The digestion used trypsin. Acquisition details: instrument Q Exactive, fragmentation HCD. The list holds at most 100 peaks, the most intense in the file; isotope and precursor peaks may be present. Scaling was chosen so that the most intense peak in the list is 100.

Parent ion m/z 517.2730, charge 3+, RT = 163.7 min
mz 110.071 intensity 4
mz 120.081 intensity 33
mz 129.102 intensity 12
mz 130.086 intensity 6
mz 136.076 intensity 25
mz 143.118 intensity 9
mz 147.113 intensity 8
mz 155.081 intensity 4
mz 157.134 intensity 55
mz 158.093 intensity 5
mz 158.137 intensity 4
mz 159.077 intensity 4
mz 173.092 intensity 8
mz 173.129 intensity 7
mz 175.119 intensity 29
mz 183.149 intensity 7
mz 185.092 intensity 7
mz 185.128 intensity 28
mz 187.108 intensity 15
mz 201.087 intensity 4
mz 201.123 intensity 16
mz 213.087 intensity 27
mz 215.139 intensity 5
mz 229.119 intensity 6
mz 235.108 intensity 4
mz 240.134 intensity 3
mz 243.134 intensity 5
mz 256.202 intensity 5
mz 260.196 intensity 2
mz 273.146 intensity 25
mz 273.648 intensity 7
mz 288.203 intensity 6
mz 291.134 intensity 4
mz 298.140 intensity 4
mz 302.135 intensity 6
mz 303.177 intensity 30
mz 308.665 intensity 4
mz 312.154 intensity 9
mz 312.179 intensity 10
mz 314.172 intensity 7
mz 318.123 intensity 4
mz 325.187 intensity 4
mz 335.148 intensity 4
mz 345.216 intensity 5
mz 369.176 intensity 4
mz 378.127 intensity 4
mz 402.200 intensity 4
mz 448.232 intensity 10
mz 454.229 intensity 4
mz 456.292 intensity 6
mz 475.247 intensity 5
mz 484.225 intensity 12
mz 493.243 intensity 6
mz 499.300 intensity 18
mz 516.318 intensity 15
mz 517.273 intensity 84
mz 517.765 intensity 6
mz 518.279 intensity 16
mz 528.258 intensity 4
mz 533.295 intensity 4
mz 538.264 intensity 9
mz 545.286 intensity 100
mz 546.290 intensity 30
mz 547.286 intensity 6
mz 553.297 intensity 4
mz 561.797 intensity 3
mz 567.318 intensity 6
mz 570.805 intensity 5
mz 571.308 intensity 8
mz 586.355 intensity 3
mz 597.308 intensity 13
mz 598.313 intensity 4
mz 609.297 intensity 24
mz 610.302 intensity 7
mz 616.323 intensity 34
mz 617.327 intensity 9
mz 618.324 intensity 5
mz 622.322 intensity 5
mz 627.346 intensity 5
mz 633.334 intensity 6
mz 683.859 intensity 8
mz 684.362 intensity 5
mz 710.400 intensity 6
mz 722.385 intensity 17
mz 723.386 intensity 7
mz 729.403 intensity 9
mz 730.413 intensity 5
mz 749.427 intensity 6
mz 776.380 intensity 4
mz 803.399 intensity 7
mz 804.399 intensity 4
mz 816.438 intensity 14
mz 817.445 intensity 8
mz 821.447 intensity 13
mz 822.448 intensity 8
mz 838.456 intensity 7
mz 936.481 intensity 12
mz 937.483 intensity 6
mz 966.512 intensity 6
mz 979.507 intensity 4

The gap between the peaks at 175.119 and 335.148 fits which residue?
Gap: 160.029 | Match: cysteine (C) with carbamidomethylation | Residue mass: 160.031

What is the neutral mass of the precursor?
1548.797 Da, obtained as 3 × (m/z − 1.00728).

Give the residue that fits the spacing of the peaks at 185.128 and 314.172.
A gap of 129.044 fits glutamate (E), residue mass 129.043.

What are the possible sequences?
ALEVSAYSLAPLC[Carbamidomethyl]R
Probability: 99%

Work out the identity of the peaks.
175.119 → y_1
335.148 → y_2
448.232 → y_3
545.286 → y_4
273.146 → y_4++
616.323 → y_5
308.665 → y_5++
729.403 → y_6
816.438 → y_7
979.507 → y_8
185.128 → b_2
314.172 → b_3
571.308 → b_6
158.093 → y_1-NH3
318.123 → y_2-NH3
528.258 → y_4-NH3
553.297 → b_6-H2O
803.399 → b_8-H2O
157.134 → a_2
517.273 → precursor+++
159.077 → int. SA
173.129 → int. SL-CO
187.108 → int. VS
201.123 → int. SL
215.139 → int. LE-CO
229.119 → int. EV
235.108 → int. AY
243.134 → int. LE
136.076 → immonium Y
158.137 → a_2 13C
273.648 → y_4++ 13C
546.290 → y_4 13C
617.327 → y_5 13C
730.413 → y_6 13C
804.399 → b_8-H2O 13C
817.445 → y_7 13C

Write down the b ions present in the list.
b2, b3 and b6.

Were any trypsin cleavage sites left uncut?
Zero.

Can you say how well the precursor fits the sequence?
We calculate m/z 517.2729, so the error is +0.1 ppm.

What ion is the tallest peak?
What appears at m/z 545.286 is y_4, namely the last 4 residues (PLCR), charge 1+.